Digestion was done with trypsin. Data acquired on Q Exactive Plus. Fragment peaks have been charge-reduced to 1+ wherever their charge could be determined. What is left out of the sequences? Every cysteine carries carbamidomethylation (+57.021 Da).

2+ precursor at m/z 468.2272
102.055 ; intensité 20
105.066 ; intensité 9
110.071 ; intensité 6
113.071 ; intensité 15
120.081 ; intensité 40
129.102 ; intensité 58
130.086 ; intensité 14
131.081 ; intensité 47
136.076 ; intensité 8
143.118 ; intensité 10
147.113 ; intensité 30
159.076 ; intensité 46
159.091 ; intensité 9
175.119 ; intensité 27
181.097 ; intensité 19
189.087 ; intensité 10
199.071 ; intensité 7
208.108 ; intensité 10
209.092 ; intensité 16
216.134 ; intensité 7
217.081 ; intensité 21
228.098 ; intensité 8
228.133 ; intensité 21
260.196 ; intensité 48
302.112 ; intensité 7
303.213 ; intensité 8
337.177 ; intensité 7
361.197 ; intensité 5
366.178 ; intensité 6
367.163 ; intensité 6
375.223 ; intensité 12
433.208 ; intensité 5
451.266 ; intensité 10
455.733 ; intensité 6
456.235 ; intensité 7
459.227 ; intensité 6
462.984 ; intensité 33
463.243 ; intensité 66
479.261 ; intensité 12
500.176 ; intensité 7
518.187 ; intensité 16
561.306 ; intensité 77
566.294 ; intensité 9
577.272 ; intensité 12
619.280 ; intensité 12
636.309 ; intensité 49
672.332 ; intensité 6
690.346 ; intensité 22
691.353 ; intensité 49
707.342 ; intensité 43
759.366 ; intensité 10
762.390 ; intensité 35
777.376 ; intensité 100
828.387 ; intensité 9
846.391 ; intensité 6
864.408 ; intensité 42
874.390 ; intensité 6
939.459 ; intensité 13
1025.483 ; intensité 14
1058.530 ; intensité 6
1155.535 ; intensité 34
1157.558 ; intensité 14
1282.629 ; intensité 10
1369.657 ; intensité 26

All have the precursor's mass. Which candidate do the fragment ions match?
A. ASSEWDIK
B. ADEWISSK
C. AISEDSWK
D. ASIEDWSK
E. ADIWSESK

The answer is A. Matched b and y ions by option: 8 for A, 2 for B, 2 for C, 4 for D and 3 for E.

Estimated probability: 0.99
Identified fragments:
m/z 102.055: immonium E
m/z 129.102: y1-H2O
m/z 130.086: y1-NH3
m/z 131.081: a2
m/z 147.113: y1
m/z 159.076: b2
m/z 159.091: immonium W
m/z 228.098: b3-H2O
m/z 260.196: y2
m/z 375.223: y3
m/z 518.187: int SEWD
m/z 561.306: y4
m/z 672.332: y5-H2O
m/z 690.346: y5
m/z 759.366: y6-H2O
m/z 777.376: y6
m/z 846.391: y7-H2O
m/z 864.408: y7